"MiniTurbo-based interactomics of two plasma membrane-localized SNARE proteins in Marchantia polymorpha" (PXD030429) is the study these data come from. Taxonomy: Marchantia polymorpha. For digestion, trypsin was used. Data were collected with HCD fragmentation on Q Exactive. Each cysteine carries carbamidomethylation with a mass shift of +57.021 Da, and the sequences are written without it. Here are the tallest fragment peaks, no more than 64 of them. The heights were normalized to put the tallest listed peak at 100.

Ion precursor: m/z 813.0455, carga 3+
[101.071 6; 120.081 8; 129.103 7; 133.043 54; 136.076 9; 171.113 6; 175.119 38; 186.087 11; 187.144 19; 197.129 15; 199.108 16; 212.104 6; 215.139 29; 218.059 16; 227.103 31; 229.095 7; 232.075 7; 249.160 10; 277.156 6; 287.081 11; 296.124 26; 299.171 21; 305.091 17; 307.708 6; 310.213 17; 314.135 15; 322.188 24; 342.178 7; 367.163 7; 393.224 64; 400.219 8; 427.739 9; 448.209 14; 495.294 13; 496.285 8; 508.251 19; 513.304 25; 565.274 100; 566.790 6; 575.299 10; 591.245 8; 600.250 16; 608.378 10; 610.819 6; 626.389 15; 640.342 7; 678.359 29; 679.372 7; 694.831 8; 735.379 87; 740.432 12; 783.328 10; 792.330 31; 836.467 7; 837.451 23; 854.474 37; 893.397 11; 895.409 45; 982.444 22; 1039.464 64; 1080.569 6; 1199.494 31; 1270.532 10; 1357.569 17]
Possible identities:
1. LTLGQINNPESACGSCGLGDAFR, almost certain
PTMs: only the fixed ones
Chemical formula: C100H161N31O36S2
Calculated mass: 2436.1162 Da
Matched intensity: 91%
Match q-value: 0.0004
Protein: Anamorsin homolog (Mp_5g14280, A0AAF6BI97)
Location: 285-307
Taxon: Marchantia polymorpha
Order not fixed by the main ion series: L1-T2, L3-Q5, P9-E10
Interpreted peaks: Q immonium 101.07, F immonium 120.08, C(cam) immonium 133.04, int LG 171.11, y1 175.12, int GQ 186.09, a2 187.14, b2-H2O 197.13, int PE-CO 199.11, int NP 212.10, b2 215.14, int CG 218.06, int PE 227.10, int NN 229.10, int AC 232.08, int CGS-H2O 287.08, int PES-H2O 296.12, int LGQ 299.17, int CGS 305.09, b3-H2O 310.21, int PES 314.14, y2 322.19, int INN 342.18, y3 393.22, int TLGQ 400.22, y8^2 448.21, b5-H2O 495.29, y4 508.25, b5 513.30, y5 565.27, y11-H2O^2 591.25, y11^2 600.25, b6-H2O 608.38, b6 626.39, y6 678.36, y7 735.38, b7 740.43, y15-H2O^2 783.33, y15^2 792.33, b8-H2O 836.47, b8-NH3 837.45, b8 854.47, y8 895.41, y9 982.44, y10 1039.46, b10 1080.57, y11 1199.49, y12 1270.53, y13 1357.57